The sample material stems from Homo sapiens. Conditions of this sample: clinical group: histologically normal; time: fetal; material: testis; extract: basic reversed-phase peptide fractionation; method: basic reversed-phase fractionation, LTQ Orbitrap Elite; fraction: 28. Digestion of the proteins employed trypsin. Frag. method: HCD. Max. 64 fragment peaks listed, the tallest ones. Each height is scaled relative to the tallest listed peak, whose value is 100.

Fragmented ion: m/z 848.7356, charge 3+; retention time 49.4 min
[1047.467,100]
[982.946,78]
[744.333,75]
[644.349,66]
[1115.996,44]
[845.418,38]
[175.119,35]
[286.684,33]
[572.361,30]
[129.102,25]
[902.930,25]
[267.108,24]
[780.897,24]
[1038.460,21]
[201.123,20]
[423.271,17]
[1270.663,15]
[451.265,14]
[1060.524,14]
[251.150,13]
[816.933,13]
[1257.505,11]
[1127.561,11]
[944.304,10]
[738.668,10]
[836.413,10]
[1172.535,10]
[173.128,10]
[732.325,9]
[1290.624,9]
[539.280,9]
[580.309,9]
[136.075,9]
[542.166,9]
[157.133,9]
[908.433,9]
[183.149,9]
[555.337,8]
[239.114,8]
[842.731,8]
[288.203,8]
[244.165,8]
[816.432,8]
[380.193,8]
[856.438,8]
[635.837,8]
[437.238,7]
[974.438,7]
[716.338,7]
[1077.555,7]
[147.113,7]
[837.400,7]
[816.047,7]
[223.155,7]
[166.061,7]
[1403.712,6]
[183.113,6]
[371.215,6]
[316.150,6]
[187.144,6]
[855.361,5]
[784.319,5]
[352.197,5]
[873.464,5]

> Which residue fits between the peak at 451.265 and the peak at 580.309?
Here the gap is 129.044, a match for glutamate (E) with its residue mass of 129.043.

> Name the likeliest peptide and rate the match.
VTIHEC[+57.0215]DEGSEPLGFWDALGRR
Confidence in the match: 99%
Runners-up: none close

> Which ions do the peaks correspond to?
y1 (175.119), y5 (572.361), y5^2 (286.684), y7 (873.464), y7^2 (437.238), y9 (1077.555), y9^2 (539.280), y11^2 (644.349), y14^2 (780.897), y15^2 (845.418), y16^2 (902.930), y17^2 (982.946), y18^2 (1047.467), y19^2 (1115.996), y19^3 (744.333), y20^2 (1172.535), b2 (201.123), b4 (451.265), b5 (580.309), b7 (855.361), b11 (1257.505), y3-17 (371.215), y5-17 (555.337), y7-17 (856.438), y9-17 (1060.524), y11-17 (1270.663), y11-17^2 (635.837), y15-18^2 (836.413), y17-17^2 (974.438), y18-18^2 (1038.460), b2-18 (183.113), a2 (173.128), a4 (423.271), precursor-18^3 (842.731), int. IH-28 (223.155), int. HE-28 (239.114), int. IH (251.150), int. HE (267.108), int. TIH (352.197), int. IHE (380.193), int. HEC[+57.0215]D (542.166), int. PLGFWD (716.338)